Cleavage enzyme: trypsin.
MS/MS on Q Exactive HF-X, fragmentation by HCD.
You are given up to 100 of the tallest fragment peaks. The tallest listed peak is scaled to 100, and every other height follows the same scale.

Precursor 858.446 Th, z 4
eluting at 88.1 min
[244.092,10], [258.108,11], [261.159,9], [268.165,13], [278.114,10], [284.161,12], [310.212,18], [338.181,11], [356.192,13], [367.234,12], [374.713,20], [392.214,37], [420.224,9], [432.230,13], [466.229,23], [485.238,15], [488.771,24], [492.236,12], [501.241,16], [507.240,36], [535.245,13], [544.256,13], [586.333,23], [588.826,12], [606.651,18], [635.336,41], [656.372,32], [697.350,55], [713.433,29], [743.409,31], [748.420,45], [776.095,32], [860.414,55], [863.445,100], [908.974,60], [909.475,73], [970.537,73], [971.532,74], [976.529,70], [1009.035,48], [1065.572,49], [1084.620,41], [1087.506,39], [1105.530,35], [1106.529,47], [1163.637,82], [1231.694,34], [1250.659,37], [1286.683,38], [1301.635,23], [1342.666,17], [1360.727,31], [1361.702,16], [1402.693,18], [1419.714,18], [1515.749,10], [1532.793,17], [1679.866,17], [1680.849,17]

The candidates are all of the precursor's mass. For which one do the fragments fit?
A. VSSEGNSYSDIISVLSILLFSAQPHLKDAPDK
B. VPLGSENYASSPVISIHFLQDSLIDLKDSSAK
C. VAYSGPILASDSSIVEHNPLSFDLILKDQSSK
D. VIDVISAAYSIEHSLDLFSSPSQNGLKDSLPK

B fits best. Counting the matched b and y ions gives 0 for A, 22 for B, 1 for C and 1 for D.

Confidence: firm, 98%
Peaks accounted for: {"392.214": "y4+", "507.240": "y5+ +D", "635.336": "y6+ +K", "748.420": "y7+ +L", "374.713": "y7++", "863.445": "y8+ +D", "432.230": "y8++", "976.529": "y9+ +I", "488.771": "y9++", "588.826": "y11++ +SL", "1679.866": "y15+", "908.974": "y16++ +H", "1009.035": "y18++ +SI", "1065.572": "y19++ +I", "1163.637": "y21++ +PV", "776.095": "y21+++", "1250.659": "y23++ +SS", "310.212": "b3+ +VPL", "367.234": "b4+ +G", "697.350": "b7+ +SEN", "860.414": "b8+ +Y", "1301.635": "b13+", "1402.693": "y13-NH3+", "1087.506": "b11-H2O+", "244.092": "internal EN", "261.159": "internal FL", "268.165": "internal PLG", "278.114": "internal NY", "284.161": "internal SPV", "338.181": "internal SIH", "909.475": "y16++ M+1"}